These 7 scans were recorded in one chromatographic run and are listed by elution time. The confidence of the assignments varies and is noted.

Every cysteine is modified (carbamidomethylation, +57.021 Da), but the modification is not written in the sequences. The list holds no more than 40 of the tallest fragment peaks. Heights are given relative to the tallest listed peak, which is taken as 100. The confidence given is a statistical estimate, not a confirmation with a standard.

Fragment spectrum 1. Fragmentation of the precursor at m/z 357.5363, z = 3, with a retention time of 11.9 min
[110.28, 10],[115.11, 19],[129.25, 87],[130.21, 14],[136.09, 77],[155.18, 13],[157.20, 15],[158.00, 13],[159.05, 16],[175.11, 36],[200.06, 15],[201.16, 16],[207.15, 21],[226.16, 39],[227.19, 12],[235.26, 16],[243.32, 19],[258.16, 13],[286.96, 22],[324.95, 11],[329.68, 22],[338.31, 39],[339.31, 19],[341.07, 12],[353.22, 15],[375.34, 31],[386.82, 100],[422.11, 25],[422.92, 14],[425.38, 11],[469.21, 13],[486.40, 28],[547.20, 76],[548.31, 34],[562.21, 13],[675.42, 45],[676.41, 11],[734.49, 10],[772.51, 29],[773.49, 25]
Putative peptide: VGAAPKGDLSR
How sure: firm, 99%
Fragment ions: a2 at 129.25 | b2 or y1-H2O at 157.20 | y1 at 175.11 | a3 at 200.06 | y6³⁺ at 226.16 | y6²⁺ at 338.31 | y3 at 375.34 | y7²⁺ at 386.82 | y10²⁺ at 486.40 | y5 at 547.20 | y5 13C at 548.31 | y6 at 675.42 | y6 13C at 676.41 | y7 at 772.51

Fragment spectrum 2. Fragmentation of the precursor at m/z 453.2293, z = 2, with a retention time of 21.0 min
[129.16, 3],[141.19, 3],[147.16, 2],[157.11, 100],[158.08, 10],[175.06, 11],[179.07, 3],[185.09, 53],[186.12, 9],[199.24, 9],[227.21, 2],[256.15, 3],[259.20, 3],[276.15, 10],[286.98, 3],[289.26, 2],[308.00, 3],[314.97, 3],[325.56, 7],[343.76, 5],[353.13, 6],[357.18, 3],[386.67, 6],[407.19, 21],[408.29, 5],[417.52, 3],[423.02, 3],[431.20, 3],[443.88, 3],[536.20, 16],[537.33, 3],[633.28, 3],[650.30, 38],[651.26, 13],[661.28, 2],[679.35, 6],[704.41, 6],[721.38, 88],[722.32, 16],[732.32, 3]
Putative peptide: ALANEMTR
How sure: firm, 99%
Fragment ions: a2 or y1-H2O at 157.11 | y1 at 175.06 | b2 at 185.09 | b3 at 256.15 | y2-NH3 at 259.20 | y2 at 276.15 | b4-NH3 at 353.13 | y3 at 407.19 | y3 13C at 408.29 | y4 at 536.20 | y4 13C at 537.33 | y5-NH3 at 633.28 | y5 at 650.30 | y5 13C at 651.26 | y6 at 721.38 | y6 13C at 722.32

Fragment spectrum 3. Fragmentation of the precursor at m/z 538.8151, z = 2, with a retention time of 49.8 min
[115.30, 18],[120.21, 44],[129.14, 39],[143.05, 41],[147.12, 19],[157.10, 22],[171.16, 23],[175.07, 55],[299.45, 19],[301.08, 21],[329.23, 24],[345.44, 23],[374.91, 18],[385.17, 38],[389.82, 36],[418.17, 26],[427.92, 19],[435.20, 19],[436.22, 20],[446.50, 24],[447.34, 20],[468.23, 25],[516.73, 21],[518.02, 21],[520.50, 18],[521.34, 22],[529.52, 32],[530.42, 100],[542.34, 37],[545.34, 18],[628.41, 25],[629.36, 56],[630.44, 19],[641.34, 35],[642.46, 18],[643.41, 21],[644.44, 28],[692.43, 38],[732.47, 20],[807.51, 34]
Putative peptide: RLDFTVIGR
How sure: firm, 99%
Fragment ions: imm F at 120.21 | a1 at 129.14 | y1-H2O at 157.10 | y1 at 175.07 | y3 at 345.44 | b3 at 385.17 | parent-H2O²⁺ at 529.52 | y5 at 545.34 | y6 at 692.43 | b6 at 732.47 | y7 at 807.51

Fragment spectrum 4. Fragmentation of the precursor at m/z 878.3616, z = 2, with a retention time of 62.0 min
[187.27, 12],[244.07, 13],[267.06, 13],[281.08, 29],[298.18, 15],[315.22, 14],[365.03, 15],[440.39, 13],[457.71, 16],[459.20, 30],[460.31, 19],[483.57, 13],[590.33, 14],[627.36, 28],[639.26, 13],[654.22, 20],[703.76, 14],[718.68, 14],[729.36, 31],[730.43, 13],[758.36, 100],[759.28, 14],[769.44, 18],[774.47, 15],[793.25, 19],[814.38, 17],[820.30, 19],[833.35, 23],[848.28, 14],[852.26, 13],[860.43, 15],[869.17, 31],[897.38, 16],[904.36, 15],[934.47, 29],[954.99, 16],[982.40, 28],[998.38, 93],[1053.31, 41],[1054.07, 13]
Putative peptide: KDSGAPAMPGGGGM[Oxidation]GGMDF
How sure: tentative, 55%
Next best: KDSGAPAMPGGGGMGGM[Oxidation]DF (speculative, 30%); none of these (speculative, 15%)
Too few site-determining ions to place the modification firmly.
Fragment ions (first sequence): b2 at 244.07 | y2 at 281.08 | b5 at 459.20 | b7 at 627.36 | b17-H2O²⁺ at 729.36 | b8 at 758.36 | b8 13C at 759.28 | parent-H2O²⁺ at 869.17 | y11 at 998.38

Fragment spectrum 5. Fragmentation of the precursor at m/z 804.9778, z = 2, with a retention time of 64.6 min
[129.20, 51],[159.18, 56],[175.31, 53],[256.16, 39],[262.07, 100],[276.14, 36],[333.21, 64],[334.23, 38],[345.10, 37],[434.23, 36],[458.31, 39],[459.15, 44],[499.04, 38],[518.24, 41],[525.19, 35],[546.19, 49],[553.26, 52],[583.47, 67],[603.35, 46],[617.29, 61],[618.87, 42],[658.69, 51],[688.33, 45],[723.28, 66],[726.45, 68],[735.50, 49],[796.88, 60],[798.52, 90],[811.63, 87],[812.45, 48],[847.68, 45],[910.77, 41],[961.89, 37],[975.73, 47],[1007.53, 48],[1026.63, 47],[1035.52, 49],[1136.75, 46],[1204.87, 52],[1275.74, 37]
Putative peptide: RIVVDLDVPQSVIR
How sure: good, 90%
Fragment ions: a1 at 129.20 | y1 at 175.31 | b5 at 583.47 | y7 at 798.52 | b7 at 811.63 | b7 13C at 812.45 | b8 at 910.77 | b9 at 1007.53 | y9 at 1026.63

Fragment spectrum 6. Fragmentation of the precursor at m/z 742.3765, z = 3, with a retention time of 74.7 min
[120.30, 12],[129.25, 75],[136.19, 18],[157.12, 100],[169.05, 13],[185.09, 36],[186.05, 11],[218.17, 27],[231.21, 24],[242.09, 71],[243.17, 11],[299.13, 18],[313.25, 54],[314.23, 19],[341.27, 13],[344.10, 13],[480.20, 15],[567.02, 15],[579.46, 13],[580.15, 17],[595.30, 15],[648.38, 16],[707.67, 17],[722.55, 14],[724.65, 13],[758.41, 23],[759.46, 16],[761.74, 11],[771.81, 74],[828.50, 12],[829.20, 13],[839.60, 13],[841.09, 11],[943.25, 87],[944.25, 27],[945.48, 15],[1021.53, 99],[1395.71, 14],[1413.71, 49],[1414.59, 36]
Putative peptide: ALGVTEIKPVSGEWYDFDAK
How sure: firm, 99%
Fragment ions: imm Y at 136.19 | a2 at 157.12 | b2 at 185.09 | y2 at 218.17 | b3 at 242.09 | a4 at 313.25 | b4 at 341.27 | y4 at 480.20 | y5 at 595.30 | y12²⁺ at 707.67 | y6 at 758.41 | y13²⁺ at 771.81 | y16²⁺ at 943.25 | y12 at 1413.71 | y12 13C at 1414.59

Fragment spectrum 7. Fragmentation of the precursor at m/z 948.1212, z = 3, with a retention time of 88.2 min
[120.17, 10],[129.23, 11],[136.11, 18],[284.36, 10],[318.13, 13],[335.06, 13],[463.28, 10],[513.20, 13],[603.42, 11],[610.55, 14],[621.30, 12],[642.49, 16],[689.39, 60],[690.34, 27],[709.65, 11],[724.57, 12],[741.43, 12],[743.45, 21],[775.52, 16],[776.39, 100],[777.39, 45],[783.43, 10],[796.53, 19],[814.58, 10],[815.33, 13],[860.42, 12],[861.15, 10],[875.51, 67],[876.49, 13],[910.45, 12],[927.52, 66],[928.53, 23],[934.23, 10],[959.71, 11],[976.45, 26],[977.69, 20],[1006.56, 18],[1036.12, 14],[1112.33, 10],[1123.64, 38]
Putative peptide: MGEPNLTALPVSSYSATFTVSPEGDGSK
How sure: good, 90%
Fragment ions: imm F at 120.17 | y1-H2O at 129.23 | imm Y at 136.11 | b3 at 318.13 | y5 at 463.28 | b6 at 642.49 | y7 at 689.39 | y7 13C at 690.34 | b7 at 743.45 | y8 at 776.39 | y8 13C at 777.39 | b8-H2O at 796.53 | b8 at 814.58 | y17²⁺ or b17²⁺ at 860.42 | y9 at 875.51 | y9 13C at 876.49 | b9 at 927.52 | b9 13C at 928.53 | b18²⁺ at 934.23 | y10 at 976.45 | b11 or y11 at 1123.64

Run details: Biological source: Methylorubrum extorquens PA1. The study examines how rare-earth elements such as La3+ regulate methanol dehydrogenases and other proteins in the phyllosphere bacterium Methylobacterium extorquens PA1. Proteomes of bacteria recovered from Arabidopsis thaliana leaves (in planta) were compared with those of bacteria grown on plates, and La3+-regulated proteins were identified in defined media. Recorded for this sample: strain: PA1; material: bacterial cells. Digest: trypsin. Data were collected with HCD fragmentation on Orbitrap Fusion. Expect fragment mass errors of up to 0.5 m/z.